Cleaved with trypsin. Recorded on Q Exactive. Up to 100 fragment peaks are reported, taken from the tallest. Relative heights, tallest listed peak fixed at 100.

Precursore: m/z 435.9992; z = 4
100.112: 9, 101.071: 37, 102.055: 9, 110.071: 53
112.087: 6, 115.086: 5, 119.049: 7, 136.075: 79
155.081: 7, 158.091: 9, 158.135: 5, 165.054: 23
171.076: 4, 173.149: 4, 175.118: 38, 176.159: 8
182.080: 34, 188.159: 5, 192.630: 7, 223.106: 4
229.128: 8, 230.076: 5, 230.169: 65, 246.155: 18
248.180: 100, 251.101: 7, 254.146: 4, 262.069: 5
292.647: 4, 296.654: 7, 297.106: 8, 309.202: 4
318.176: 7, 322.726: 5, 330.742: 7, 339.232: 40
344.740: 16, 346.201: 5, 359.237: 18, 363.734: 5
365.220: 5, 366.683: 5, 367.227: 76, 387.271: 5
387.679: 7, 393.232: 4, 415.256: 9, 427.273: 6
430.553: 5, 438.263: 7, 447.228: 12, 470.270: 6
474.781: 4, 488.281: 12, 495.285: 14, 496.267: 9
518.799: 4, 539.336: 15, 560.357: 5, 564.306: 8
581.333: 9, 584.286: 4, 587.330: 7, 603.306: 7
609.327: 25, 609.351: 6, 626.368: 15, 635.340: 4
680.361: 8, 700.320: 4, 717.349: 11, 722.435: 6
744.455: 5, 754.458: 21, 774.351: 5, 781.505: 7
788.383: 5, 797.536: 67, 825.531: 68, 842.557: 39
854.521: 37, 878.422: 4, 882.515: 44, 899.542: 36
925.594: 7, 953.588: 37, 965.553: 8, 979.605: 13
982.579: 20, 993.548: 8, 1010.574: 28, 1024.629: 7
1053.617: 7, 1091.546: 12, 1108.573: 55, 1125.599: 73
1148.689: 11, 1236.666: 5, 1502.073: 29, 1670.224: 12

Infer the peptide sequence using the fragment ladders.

The 4+ precursor ion, m/z 435.9992, has neutral mass 1739.968 Da.

y ions, from the C-terminus, starting at water plus a proton (19.018):
y1 175.118: +156.100 = R
y2 246.155: +71.037 = A
y3 359.237: +113.082 = L/I
y4 488.281: +129.044 = E
y5 603.306: +115.025 = D
y6 717.349: +114.043 = N
y7 788.383: +71.034 = A
End of the y ladder to MH+: 952.59 = residues left unassigned

The b ladder begins at 1.007 (a proton) and is read from the N-terminus:
b? 825.531: +824.524 = residues left unassigned
b? 953.588: +128.057 = Q
b? 1024.629: +71.041 = A

The steps fix <gap 824.524>QANDELAR, where a mass stands for residues that they leave open. Any L could be I.

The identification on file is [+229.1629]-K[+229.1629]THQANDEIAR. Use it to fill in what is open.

[+229.1629]-K[+229.1629]TH accounts for the 824.524 gap (calc. 824.527).
The whole peptide comes to 1739.968 Da, against 1739.968 measured.

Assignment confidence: 0.99
Peaks accounted for:
175.118  y1
246.155  y2
359.237  y3
488.281  y4
603.306  y5
717.349  y6
788.383  y7
344.740  b2²⁺
825.531  b3
953.588  b4
1024.629  b5
158.091  y1-NH3
229.128  y2-NH3
470.270  y4-H2O
700.320  y6-NH3
1236.666  b7-NH3
797.536  a3
925.594  a4
101.071  Imm-Q
102.055  Imm-E
110.071  Imm-H
112.087  Imm-R-NH3
230.169  tag ion